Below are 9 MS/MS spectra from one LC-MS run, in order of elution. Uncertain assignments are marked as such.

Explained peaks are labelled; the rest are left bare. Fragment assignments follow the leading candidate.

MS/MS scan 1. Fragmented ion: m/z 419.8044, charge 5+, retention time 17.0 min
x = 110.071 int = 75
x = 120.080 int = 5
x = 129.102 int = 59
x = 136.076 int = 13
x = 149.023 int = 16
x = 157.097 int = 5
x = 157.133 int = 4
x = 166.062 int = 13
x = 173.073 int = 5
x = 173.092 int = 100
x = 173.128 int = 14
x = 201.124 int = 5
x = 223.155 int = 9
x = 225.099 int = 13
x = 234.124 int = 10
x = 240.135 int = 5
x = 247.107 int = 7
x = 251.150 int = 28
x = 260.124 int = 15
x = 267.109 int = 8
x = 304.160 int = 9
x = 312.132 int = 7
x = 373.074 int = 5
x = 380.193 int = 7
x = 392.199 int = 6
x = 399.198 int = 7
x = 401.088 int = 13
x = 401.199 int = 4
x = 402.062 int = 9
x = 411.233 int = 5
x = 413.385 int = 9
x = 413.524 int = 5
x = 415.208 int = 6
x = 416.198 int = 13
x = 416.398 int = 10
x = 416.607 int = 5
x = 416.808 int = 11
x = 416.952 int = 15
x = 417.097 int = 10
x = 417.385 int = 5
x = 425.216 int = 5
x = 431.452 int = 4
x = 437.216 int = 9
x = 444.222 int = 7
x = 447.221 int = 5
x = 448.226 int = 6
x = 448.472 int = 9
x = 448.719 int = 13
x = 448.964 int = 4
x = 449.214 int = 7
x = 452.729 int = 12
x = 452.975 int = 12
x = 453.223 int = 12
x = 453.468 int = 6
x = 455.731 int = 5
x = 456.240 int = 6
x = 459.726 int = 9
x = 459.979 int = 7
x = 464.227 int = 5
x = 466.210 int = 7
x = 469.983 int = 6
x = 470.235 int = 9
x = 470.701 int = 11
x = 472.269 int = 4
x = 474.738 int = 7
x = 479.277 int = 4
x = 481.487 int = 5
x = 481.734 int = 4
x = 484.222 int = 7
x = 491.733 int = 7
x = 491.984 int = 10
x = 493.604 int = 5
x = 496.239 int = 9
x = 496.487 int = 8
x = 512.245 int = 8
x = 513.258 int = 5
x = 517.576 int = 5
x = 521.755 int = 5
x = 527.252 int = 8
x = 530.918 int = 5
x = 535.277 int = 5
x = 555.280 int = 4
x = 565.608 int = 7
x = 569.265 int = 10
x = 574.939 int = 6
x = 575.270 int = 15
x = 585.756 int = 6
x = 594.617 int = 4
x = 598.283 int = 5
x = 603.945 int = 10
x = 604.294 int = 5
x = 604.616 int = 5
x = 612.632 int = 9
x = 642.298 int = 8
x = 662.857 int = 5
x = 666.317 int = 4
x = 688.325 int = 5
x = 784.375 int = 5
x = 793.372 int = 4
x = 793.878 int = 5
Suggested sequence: unknown
Precursor neutral mass: 2093.986 Da

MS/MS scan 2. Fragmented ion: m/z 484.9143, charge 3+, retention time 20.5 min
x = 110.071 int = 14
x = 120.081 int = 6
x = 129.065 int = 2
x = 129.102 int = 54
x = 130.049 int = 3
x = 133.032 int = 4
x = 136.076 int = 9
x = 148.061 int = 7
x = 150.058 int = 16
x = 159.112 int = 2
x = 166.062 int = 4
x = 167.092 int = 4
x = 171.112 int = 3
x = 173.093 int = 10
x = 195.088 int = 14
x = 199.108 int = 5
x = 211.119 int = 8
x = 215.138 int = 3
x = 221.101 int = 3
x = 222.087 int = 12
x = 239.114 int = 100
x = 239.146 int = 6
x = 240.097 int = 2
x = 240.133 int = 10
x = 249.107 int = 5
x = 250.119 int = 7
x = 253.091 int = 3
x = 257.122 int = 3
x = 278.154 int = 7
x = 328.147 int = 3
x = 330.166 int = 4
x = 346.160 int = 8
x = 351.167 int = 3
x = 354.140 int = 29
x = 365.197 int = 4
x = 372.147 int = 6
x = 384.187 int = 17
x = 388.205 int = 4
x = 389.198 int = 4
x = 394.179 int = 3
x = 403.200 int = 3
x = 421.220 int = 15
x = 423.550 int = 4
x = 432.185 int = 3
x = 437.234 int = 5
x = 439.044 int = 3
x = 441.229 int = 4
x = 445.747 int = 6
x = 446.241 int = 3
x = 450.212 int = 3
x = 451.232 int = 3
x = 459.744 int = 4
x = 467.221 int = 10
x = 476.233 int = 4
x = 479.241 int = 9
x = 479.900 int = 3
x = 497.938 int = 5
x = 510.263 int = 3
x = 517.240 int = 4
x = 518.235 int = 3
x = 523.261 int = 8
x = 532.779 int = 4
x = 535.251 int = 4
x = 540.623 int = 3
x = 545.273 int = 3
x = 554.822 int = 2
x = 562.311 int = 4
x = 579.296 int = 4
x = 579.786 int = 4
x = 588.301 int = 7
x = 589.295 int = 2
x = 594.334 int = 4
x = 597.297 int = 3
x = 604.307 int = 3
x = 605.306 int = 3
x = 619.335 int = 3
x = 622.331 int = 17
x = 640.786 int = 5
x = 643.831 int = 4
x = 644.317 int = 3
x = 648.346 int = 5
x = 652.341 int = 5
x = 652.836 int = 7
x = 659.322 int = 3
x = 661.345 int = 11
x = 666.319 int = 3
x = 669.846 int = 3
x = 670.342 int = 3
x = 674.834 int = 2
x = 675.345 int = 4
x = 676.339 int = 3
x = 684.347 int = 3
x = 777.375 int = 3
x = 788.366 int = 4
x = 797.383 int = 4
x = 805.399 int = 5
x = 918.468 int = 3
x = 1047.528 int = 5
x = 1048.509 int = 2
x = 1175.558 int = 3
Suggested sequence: unknown
Precursor neutral mass: 1451.721 Da

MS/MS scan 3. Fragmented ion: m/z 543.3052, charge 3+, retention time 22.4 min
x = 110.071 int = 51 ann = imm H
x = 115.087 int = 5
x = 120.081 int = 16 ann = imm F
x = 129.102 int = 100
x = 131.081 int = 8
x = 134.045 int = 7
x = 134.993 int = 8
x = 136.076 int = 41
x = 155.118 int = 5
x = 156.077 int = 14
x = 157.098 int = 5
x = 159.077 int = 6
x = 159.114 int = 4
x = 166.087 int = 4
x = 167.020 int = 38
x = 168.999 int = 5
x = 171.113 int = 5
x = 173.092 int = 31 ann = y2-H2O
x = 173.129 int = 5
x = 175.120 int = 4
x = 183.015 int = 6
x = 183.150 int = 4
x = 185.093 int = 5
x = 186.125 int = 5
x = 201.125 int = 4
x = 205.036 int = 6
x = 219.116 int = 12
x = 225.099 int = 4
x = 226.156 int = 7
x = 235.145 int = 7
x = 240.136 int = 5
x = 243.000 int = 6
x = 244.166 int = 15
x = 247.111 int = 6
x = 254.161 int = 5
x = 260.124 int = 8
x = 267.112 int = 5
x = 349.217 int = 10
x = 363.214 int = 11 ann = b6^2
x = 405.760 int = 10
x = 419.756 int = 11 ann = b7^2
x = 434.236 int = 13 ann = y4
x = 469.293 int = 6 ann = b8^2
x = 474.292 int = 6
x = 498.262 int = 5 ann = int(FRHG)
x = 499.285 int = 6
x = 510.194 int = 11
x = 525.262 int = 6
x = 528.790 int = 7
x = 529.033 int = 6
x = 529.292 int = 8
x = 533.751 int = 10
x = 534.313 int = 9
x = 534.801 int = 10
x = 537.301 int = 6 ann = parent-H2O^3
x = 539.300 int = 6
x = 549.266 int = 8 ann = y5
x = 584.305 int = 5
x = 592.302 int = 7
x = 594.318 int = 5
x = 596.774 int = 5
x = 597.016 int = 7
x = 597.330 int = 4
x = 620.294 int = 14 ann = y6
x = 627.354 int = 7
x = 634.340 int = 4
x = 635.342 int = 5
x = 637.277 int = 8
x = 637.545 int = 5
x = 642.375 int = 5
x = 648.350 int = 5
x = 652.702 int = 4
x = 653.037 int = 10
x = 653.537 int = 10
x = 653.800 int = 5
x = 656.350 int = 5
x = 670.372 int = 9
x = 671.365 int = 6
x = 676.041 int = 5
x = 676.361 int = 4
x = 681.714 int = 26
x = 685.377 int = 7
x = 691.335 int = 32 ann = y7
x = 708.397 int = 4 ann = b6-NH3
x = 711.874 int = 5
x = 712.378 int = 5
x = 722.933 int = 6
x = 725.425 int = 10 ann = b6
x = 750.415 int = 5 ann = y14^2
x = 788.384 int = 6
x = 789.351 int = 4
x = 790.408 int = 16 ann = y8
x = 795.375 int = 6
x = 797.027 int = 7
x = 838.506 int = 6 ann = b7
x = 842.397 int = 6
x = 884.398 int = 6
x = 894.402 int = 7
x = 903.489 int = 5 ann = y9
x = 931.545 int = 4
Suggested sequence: KFRHGVIVAADSRAT (99%)
Calculated mass: 1626.8954 Da | Precursor error: -1.0 ppm | Share of listed intensity explained: 26% | Precursor neutral mass: 1626.894 Da

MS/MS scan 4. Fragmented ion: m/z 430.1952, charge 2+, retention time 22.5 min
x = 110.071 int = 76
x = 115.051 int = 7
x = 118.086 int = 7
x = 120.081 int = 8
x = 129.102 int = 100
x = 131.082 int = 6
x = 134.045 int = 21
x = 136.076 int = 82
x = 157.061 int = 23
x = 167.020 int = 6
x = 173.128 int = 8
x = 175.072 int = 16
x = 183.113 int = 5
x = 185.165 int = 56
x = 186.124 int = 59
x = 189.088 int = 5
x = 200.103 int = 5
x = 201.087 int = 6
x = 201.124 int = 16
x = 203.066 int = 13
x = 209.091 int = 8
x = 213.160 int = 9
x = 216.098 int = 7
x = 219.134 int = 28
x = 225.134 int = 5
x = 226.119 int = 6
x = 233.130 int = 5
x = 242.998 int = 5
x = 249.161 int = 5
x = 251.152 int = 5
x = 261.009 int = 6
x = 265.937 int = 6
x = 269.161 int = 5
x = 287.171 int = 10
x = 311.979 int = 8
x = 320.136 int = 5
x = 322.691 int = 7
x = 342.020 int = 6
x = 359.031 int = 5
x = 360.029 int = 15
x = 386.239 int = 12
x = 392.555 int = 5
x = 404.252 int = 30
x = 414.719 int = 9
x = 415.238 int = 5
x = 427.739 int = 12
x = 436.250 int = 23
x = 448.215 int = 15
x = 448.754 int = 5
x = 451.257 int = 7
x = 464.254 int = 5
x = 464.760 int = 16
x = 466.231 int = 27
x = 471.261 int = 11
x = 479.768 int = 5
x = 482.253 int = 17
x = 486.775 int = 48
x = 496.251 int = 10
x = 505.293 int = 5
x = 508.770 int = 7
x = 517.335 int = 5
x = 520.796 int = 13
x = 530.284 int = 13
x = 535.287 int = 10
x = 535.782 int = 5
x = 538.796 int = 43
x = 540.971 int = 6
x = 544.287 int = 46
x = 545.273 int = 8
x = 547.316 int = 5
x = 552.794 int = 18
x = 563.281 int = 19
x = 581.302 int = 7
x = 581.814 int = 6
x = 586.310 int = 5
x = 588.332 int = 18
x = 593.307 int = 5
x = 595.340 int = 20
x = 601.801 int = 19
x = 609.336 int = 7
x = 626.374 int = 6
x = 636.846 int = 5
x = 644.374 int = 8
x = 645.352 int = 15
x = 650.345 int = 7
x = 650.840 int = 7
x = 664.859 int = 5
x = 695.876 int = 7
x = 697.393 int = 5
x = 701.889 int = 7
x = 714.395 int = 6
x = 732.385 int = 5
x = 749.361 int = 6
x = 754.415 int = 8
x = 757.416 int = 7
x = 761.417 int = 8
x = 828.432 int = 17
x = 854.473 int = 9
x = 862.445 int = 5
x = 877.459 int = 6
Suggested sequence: no reliable match
Precursor neutral mass: 858.376 Da

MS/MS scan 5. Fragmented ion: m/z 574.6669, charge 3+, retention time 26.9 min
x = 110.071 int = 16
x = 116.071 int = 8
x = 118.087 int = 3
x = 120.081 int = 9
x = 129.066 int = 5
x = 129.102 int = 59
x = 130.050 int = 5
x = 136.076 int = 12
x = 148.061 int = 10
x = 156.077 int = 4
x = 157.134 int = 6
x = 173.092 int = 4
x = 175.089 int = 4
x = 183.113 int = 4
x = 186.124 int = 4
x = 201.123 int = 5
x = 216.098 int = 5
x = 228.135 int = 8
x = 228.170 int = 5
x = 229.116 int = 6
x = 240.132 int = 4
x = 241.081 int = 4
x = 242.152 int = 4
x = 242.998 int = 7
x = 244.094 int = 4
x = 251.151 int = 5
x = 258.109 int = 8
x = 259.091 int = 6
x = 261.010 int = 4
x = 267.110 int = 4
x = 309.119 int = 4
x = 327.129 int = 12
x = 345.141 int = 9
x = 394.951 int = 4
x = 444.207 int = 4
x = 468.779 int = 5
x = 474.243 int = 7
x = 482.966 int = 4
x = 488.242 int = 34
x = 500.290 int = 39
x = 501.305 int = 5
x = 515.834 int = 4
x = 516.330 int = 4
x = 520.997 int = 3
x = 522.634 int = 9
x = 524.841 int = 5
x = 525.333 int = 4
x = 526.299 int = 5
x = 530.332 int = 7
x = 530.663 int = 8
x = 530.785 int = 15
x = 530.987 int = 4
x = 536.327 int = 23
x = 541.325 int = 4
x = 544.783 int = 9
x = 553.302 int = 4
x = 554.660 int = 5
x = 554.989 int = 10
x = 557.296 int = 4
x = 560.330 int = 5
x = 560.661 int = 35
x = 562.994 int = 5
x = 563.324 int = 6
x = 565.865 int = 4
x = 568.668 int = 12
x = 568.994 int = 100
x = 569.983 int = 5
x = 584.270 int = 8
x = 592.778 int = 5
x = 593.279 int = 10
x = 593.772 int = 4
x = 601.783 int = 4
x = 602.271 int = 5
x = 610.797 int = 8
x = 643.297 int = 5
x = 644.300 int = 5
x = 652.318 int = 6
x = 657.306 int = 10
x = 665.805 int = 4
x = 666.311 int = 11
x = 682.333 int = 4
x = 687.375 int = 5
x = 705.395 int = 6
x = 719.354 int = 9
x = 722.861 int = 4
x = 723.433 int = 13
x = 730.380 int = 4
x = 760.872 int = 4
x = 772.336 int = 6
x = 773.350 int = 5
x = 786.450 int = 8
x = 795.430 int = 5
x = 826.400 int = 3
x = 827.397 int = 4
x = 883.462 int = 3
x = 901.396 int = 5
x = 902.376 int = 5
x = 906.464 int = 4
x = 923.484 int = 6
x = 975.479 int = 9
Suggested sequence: no confident match
Precursor neutral mass: 1720.979 Da

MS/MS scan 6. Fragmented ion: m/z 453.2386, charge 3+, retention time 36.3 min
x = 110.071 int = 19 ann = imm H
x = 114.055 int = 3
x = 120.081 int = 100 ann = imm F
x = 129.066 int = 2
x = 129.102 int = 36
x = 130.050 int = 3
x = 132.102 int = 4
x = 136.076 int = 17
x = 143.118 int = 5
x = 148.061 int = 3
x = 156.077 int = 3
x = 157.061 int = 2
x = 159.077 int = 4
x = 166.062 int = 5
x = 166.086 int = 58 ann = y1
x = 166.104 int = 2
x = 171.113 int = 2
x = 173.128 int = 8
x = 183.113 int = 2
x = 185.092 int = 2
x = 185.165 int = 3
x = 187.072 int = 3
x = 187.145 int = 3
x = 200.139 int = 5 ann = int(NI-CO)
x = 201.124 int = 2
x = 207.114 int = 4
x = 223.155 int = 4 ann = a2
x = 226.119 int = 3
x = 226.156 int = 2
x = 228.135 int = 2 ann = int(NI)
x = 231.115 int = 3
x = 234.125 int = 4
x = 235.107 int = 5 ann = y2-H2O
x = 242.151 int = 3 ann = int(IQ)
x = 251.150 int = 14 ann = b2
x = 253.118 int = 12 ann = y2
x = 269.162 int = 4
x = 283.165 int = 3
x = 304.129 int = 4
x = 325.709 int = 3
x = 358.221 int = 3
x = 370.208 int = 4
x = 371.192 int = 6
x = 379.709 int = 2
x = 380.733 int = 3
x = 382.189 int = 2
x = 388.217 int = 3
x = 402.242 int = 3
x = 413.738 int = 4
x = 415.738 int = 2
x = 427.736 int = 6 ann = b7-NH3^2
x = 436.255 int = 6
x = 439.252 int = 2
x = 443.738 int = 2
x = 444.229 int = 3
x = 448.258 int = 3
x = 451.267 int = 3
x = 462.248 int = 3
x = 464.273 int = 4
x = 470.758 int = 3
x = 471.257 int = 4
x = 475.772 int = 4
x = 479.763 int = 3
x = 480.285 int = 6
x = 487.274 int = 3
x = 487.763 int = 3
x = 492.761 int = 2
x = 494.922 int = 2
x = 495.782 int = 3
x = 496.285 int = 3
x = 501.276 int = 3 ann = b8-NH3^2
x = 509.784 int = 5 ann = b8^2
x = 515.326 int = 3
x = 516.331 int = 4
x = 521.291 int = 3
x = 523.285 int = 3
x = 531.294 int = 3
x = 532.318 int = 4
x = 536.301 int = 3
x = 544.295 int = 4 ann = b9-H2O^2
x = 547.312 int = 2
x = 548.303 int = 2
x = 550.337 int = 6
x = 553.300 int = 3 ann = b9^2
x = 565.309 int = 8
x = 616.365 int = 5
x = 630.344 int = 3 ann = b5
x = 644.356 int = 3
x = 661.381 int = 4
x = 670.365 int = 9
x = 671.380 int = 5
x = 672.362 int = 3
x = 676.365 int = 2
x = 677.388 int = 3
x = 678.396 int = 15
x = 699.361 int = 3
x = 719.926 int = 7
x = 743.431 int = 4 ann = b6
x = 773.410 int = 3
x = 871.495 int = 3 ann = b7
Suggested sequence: LHKHNIQFSSF (98%)
Calculated mass: 1356.6939 Da | Precursor error: +0.1 ppm | Share of listed intensity explained: 42% | Precursor neutral mass: 1356.694 Da

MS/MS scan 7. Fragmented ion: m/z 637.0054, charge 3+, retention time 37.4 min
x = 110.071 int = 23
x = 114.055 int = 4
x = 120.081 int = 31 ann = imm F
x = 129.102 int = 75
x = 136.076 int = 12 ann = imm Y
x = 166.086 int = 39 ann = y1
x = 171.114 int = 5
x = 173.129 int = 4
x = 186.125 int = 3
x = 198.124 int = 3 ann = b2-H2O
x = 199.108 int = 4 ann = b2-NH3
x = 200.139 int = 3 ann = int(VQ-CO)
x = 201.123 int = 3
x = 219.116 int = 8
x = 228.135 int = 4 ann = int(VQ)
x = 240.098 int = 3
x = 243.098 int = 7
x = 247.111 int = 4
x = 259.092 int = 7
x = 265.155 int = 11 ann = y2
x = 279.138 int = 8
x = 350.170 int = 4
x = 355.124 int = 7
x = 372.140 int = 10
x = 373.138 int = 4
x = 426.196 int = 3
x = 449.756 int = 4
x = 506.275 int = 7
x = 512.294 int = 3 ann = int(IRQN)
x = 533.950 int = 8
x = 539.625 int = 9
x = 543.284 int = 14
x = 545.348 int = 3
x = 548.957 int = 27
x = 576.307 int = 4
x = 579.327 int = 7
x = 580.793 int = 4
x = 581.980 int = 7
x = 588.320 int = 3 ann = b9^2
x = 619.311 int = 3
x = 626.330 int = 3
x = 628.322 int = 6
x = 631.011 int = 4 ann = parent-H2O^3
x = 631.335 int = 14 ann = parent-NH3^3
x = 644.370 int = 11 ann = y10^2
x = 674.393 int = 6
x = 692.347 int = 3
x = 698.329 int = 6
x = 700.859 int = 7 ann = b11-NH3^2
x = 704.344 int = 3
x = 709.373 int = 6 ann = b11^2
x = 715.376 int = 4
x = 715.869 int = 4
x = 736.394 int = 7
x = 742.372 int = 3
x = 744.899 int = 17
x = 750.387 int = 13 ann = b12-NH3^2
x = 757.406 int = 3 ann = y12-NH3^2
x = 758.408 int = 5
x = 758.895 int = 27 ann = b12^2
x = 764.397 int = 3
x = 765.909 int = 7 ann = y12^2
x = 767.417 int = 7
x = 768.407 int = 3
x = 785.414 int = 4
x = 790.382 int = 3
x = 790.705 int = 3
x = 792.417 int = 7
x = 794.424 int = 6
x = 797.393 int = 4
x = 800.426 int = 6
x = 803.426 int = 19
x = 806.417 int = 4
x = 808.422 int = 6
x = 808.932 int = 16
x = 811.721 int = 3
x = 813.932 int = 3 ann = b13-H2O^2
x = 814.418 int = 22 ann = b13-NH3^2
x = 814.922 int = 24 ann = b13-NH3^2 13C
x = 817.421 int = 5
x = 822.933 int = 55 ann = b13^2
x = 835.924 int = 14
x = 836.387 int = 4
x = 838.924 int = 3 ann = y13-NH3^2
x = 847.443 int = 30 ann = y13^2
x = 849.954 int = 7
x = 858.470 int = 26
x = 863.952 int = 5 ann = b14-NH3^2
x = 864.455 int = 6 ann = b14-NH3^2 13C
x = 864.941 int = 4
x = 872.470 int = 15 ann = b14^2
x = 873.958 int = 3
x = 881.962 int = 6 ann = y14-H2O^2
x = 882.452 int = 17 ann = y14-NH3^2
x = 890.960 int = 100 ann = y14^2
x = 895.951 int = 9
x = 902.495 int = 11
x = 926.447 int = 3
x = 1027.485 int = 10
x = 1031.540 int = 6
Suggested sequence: KSYNEQRIRQNVQVF (99%)
Calculated mass: 1907.9966 Da | Precursor error: -1.2 ppm | Share of listed intensity explained: 48% | Precursor neutral mass: 1907.994 Da

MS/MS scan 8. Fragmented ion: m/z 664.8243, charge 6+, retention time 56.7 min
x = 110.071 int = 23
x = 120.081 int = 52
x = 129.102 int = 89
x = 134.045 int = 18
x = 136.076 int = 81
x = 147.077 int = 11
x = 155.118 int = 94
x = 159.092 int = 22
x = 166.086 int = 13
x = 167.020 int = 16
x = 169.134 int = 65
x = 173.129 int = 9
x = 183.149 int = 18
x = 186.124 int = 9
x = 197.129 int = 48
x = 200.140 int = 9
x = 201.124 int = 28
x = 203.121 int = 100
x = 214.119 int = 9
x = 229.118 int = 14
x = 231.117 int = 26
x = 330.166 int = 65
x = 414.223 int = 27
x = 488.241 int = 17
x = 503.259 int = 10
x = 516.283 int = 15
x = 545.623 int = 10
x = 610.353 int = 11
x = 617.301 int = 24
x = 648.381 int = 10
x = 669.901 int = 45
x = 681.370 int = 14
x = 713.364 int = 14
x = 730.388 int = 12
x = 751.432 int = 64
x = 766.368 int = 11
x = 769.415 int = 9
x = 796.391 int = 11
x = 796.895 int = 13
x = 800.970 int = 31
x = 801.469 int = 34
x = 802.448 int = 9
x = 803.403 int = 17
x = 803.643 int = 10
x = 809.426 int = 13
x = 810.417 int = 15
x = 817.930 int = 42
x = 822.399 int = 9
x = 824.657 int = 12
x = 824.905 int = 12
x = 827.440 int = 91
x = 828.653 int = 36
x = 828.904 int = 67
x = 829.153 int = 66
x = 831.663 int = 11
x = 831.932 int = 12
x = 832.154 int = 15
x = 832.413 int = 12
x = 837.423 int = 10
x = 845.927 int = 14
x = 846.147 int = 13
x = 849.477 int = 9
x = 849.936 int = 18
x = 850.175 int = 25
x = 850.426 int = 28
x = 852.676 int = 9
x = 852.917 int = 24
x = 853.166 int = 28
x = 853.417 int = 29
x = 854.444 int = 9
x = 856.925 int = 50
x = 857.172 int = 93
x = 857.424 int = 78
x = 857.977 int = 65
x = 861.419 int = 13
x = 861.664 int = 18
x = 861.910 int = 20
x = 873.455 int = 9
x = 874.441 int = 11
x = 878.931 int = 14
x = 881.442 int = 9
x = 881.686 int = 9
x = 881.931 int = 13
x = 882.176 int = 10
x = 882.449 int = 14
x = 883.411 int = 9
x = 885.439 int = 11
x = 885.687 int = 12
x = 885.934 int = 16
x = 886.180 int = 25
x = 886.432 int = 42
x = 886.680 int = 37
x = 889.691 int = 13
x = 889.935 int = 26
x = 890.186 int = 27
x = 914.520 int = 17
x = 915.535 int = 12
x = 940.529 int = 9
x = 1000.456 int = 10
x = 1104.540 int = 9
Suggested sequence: no confident match
Precursor neutral mass: 3982.902 Da

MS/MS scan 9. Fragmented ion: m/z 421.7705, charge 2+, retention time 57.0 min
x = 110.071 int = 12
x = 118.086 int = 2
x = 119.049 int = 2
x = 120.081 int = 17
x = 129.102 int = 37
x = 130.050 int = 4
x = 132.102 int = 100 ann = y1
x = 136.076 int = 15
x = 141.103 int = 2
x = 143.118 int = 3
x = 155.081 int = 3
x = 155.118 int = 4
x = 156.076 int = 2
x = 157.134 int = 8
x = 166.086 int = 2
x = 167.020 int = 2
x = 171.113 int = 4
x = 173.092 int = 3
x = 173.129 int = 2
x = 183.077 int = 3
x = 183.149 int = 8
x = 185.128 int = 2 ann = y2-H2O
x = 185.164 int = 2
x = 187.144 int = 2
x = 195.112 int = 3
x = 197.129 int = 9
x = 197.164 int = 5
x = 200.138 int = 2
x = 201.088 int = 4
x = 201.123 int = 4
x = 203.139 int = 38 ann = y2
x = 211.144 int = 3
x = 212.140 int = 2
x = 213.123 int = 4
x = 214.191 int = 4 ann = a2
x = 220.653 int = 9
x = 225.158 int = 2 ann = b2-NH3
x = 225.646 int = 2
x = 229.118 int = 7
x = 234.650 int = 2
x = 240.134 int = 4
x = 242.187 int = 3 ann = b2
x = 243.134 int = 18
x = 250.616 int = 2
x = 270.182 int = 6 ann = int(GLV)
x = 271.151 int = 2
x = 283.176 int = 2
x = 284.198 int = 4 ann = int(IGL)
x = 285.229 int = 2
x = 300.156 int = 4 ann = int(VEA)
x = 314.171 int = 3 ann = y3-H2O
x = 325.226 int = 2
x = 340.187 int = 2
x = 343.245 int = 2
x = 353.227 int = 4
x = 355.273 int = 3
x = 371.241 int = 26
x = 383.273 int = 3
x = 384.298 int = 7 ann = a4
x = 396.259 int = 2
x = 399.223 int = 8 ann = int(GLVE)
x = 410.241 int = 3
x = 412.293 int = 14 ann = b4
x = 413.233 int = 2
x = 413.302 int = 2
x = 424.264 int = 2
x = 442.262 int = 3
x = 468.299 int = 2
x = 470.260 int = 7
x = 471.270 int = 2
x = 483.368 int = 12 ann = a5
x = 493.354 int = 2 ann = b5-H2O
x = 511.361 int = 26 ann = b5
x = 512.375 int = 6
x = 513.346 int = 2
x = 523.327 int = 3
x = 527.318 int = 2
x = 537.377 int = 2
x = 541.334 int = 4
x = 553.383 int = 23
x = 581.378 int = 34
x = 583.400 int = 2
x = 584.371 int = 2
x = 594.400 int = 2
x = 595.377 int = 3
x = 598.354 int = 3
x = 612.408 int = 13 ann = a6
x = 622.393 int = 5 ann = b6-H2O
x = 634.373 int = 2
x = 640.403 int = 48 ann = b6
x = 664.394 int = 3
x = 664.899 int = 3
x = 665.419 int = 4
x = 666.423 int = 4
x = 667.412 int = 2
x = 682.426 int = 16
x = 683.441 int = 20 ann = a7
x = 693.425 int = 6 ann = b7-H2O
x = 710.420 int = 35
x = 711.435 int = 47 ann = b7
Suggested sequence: KIGLVEAL (90%)
Calculated mass: 841.5273 Da | Precursor error: -1.0 ppm | Share of listed intensity explained: 46% | Precursor neutral mass: 841.526 Da

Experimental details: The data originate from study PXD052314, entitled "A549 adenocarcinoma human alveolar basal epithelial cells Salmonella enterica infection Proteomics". Species listed for the study: Escherichia coli and Homo sapiens. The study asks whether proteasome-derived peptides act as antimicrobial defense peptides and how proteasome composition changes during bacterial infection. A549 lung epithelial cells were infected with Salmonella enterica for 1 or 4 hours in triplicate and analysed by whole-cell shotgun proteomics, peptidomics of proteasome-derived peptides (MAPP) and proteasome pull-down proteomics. Recorded for this sample: strain: A549; material: cells. Digestion: none; peptides measured without protease treatment. Note that the data were acquired on Orbitrap Exploris 480 with HCD fragmentation.